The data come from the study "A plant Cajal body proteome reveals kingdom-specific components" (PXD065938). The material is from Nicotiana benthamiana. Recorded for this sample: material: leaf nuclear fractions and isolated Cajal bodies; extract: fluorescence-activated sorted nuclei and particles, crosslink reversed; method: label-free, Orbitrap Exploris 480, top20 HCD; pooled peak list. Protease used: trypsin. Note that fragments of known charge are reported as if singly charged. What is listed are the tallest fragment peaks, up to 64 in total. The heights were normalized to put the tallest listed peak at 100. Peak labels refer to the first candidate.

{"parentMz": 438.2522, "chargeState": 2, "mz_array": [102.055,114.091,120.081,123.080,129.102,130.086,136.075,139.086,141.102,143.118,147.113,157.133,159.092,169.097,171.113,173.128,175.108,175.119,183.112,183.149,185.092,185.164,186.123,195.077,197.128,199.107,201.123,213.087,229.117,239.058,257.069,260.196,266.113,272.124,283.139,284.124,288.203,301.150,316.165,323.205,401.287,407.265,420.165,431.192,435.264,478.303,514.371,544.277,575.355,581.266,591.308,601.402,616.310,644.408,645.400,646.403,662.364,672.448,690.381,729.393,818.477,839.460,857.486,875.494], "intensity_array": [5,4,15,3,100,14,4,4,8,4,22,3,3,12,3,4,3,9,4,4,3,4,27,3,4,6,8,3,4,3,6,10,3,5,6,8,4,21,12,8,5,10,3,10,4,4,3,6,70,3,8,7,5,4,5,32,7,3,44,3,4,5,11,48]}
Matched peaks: y1 at 147.113; y2 at 260.196; y3 at 407.265; y4 at 478.303; y5 at 575.355; y6 at 690.381; y7 at 818.477; b2 at 186.123; b3 at 301.150; b6 at 616.310; b7 at 729.393; y1-H2O at 129.102; y1-NH3 at 130.086; b2-NH3 at 169.097; b3-H2O at 283.139; b3-NH3 at 284.124; precursor at 875.494; internal DP-CO at 185.092; internal DP at 213.087; internal PAF at 316.165; internal DPAF at 431.192; imm F at 120.081
Potential peptides: {"GKDPAFLK": 0.99}
Precursor mass error: -1.6 ppm | Intensity explained: 66% | Backbone bonds with an ion: 7 of 7 | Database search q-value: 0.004 | Observed mass: 874.490 Da